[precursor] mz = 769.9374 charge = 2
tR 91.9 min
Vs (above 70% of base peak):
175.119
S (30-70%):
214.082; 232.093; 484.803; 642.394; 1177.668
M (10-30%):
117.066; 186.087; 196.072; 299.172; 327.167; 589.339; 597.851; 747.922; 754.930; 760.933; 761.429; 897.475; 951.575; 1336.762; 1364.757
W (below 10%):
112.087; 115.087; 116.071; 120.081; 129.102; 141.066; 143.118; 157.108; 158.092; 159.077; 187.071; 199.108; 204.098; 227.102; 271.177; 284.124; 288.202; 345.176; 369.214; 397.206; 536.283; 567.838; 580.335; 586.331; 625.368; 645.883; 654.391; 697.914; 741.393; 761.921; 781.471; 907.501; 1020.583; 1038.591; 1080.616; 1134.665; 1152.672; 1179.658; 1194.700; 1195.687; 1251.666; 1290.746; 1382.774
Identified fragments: y1 +R = 175.119, y2 +L = 288.202, y6 = 642.394, y9++ +GIR = 484.803, y11 +PE = 1194.700, y11++ = 597.851, y12++ +L = 654.391, y13++ +S = 697.914, b2 +(cam)-SS = 232.093, b3 +L = 345.176, b8 = 897.475, b12 = 1251.666, b13 +L = 1364.757, y1-H2O = 157.108, y1-NH3 = 158.092, y2-NH3 = 271.177, y6-NH3 = 625.368, y7-NH3 = 781.471, y9-NH3 = 951.575, y10-NH3 = 1080.616, y11-NH3 = 1177.668, y11-NH3++ = 589.339, y12-NH3 = 1290.746, y12-NH3++ = 645.883, b2-H2O = 214.082, b3-H2O = 327.167, a1 = 117.066, a2 = 204.098, a13 = 1336.762, precursor-H2O++ = 760.933, precursor-NH3++ = 761.429, int GT-H2O = 141.066, int GT = 159.077, int EG = 187.071, int PE-CO = 199.108, int PE = 227.102, int PEG = 284.124, int LPEG = 397.206, imm. R-NH3 = 112.087
Best match: (cam)-SSLPEGIRPGTVLR
Confidence: 0.85
Modified residues: carbamidomethylation on the N-terminus; Elemental formula: C66H115N21O21; Calculated monoisotopic mass: 1537.8576 Da; Precursor mass error: +1.7 ppm; Matched intensity: 80%; Backbone bonds with an ion: 7 of 13; Protein's organism: Homo sapiens; Measured neutral mass: 1537.860 Da

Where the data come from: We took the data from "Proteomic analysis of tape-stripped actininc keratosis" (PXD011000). The sample comes from Homo sapiens. Conditions of this sample: material: skin stratum corneum (tape strip); clinical group: actinic keratosis lesion. Proteolysis was carried out with trypsin. Acquisition details: instrument Q Exactive, fragmentation HCD.